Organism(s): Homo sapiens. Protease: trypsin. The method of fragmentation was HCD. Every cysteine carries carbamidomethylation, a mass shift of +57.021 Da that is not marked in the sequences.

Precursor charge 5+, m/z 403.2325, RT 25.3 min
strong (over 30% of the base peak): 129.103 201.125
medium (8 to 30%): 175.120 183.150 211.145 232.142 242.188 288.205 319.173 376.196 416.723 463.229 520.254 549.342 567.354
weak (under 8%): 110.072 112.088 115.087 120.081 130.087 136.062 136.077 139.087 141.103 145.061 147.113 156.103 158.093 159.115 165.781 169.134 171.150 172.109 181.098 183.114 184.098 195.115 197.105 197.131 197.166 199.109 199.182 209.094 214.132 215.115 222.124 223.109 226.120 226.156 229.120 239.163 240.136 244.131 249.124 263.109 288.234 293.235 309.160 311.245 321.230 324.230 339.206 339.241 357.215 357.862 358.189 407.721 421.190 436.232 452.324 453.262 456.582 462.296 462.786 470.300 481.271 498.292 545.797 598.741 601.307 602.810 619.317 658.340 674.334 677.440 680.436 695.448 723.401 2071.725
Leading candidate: DIKPIIKDEKGRVGSGSGR (near certain, 99%)
Modifications: none | Precursor error: +4.3 ppm | Bonds covered: 13 of 18 | Source protein: Scaffold attachment factor B2 (SAFB2, Q14151) | Neutral mass: 2011.126 Da
Ions assigned: 112.088 [imm(R-NH3)] | 145.061 [internal GS] | 158.093 [y1-NH3] | 175.120 [y1] | 183.150 [internal PI-CO] | 201.125 [a2] | 211.145 [internal PI] | 214.132 [y2-H2O] | 215.115 [y2-NH3] | 223.109 [y5-H2O^2] | 226.156 [internal KP] | 229.120 [b2] | 232.142 [y2] | 242.188 [internal IK] | 244.131 [internal KD] | 319.173 [y3] | 324.230 [internal PII] | 339.206 [b3-H2O] | 339.241 [internal IKP] | 357.215 [b3] | 358.189 [y4-H2O] | 376.196 [y4] | 407.721 [y9-H2O^2] | 416.723 [y9^2] | 452.324 [internal IKPI] | 463.229 [y5] | 470.300 [internal IIKD] | 520.254 [y6] | 549.342 [b5-H2O] | 567.354 [b5] | 601.307 [y7-H2O] | 602.810 [y12^2] | 619.317 [y7] | 658.340 [y13-NH3^2] | 680.436 [b6] | 723.401 [y14^2]